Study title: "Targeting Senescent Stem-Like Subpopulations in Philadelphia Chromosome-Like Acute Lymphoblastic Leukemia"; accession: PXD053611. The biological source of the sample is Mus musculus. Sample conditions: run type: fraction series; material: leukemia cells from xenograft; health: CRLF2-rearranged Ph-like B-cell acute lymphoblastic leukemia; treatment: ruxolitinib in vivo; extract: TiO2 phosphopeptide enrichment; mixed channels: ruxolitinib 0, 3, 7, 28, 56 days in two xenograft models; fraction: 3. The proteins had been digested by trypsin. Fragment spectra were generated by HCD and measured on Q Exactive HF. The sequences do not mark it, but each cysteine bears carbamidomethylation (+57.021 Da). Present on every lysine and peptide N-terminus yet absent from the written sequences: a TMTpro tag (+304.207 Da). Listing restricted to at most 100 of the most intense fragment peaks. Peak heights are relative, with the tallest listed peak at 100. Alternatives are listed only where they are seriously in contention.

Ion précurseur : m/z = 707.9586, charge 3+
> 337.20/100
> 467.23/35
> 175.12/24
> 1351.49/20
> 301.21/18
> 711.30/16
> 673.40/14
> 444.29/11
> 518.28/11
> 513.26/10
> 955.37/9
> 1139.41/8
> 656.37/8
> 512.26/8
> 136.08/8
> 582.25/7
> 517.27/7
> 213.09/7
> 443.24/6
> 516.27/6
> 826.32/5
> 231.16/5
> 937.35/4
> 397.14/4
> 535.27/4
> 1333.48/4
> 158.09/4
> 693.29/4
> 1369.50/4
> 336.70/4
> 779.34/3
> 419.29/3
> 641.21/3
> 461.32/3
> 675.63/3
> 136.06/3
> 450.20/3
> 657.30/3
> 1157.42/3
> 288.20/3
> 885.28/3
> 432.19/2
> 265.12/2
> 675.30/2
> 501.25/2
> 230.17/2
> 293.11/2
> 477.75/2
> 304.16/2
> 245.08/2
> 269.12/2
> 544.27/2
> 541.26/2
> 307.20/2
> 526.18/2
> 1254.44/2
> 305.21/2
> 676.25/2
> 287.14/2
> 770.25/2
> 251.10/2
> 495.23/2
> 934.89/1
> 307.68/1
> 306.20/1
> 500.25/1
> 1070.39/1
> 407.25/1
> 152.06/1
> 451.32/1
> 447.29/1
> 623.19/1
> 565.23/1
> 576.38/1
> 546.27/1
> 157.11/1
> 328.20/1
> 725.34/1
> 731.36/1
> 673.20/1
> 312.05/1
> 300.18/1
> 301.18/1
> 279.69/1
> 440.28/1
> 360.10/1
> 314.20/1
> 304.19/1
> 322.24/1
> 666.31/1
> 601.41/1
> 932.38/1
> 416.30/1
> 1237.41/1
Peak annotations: 175.12 y1 +R; 304.16 y2 +E; 467.23 y3 +Y; 582.25 y4 +D; 711.30 y5 +E; 826.32 y6 +D; 955.37 y7 +E; 1070.39 y8 +D; 461.32 b1 +R; 231.16 b1++; 279.69 b2++ +P; 673.40 b3 +D; 337.20 b3++; 443.24 b5++ +PD; 157.11 y1-H2O; 158.09 y1-NH3; 287.14 y2-NH3; 450.20 y3-NH3; 565.23 y4-NH3; 693.29 y5-H2O; 937.35 y7-H2O; 1139.41 y9-H3PO4; 1254.44 y10-H3PO4; 1351.49 y11-H3PO4; 676.25 y11-H3PO4++; 656.37 b3-NH3; 328.20 b3-H2O++; 477.75 b6-H3PO4++; 535.27 b7-H3PO4++; 657.30 b9-H3PO4++; 779.34 b11-H3PO4++; 675.30 prec-H3PO4+++; 213.09 internal PD; 245.08 internal DE; 265.12 internal YE-CO; 293.11 internal YE; 360.10 internal DED; 136.08 Y immonium; 305.21 intact tag; 675.63 prec-H3PO4+++ iso1
Peptide call: RPDPDS(+79.97)DEDEDYER (99%)
Calculated mass: 2120.8496 Da | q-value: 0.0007 | Protein's organism: Mus musculus | Precursor neutral mass: 2120.854 Da